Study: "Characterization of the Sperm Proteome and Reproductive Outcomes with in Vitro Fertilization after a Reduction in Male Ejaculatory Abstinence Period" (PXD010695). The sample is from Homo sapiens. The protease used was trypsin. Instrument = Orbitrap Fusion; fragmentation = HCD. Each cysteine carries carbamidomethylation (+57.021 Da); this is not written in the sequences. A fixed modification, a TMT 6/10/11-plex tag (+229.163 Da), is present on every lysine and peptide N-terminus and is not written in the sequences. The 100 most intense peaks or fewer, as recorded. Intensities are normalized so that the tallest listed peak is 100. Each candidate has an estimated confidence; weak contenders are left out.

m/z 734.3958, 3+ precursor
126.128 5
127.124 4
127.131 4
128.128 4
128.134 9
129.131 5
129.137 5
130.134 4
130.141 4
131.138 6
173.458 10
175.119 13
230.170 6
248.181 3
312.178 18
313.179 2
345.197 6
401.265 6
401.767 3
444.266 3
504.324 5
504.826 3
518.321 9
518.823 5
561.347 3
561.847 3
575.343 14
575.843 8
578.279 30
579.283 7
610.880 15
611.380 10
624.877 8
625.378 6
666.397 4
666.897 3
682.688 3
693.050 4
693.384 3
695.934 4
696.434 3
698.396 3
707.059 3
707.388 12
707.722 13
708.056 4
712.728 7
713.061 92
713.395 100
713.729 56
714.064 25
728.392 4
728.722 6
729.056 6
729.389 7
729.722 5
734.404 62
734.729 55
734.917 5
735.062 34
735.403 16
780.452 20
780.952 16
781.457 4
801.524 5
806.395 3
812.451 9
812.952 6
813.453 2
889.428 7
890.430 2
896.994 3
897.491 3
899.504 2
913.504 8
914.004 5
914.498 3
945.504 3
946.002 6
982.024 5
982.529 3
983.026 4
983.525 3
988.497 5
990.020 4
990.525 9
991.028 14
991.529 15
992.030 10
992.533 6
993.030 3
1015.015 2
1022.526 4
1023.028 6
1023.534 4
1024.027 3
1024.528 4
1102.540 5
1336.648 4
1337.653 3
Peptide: DVKPHNVM(+15.99)IDHEHR 99%
Modifications: oxidation on M8
Error: +3.6 ppm
Share of listed intensity explained: 56%
Bond coverage: 10 of 13
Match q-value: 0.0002
Precursor neutral mass: 2200.166 Da
Ion assignments: tag reporter = 126.128 | tag reporter = 127.124 | tag reporter = 127.131 | tag reporter = 128.128 | tag reporter = 128.134 | tag reporter = 129.131 | tag reporter = 129.137 | tag reporter = 130.134 | tag reporter = 130.141 | tag reporter = 131.138 | y1 = 175.119 | cleaved tag = 230.170 | y2 = 312.178 | y2 13C = 313.179 | b1 = 345.197 | b3++ = 401.265 | b3++ 13C = 401.767 | b2 = 444.266 | b5++ = 518.321 | b5++ 13C = 518.823 | b6++ = 575.343 | b6++ 13C = 575.843 | y4 = 578.279 | y4 13C = 579.283 | b7++ = 624.877 | b7++ 13C = 625.378 | b8++ = 698.396 | p-CH4SO+++ = 713.061 | p-CH4SO+++ 13C = 713.395 | p-CH4SO+++ 13C2 = 713.729 | p-CH4SO+++ 13C3 = 714.064 | p-H2O+++ = 728.392 | p-NH3+++ = 728.722 | p-NH3+++ 13C = 729.056 | p-NH3+++ 13C2 = 729.389 | p-NH3+++ 13C3 = 729.722 | b3 = 801.524 | y6 = 806.395 | b10++ = 812.451 | b10++ 13C = 812.952 | b10++ 13C2 = 813.453 | y7-CH4SO = 889.428 | y7-CH4SO 13C = 890.430 | b12++ = 945.504 | b12++ 13C = 946.002 | y8-CH4SO = 988.497 | y9-CH4SO = 1102.540 | y11-CH4SO = 1336.648 | y11-CH4SO 13C = 1337.653